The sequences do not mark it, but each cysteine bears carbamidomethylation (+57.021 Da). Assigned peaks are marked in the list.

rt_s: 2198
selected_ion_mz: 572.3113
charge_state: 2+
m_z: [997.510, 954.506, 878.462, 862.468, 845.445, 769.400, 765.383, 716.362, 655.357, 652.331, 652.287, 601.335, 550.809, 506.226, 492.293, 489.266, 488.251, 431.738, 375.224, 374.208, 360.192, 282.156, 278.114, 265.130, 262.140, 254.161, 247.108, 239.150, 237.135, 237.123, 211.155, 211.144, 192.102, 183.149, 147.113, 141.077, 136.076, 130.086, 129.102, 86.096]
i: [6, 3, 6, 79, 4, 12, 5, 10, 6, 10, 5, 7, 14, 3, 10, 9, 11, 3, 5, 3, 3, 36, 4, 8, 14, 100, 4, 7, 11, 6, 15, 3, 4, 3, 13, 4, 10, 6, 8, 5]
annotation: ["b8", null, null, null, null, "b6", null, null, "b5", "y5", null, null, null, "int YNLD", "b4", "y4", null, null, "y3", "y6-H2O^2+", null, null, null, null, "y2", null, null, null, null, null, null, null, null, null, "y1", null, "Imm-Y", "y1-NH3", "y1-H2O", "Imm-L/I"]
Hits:
1. HLQIYNLDK (confidence 0.75)

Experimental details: Sample from Prevotella intermedia ATCC 25611 = DSM 20706. Proteolytic enzyme: trypsin. Analysis was carried out on Orbitrap Fusion Lumos.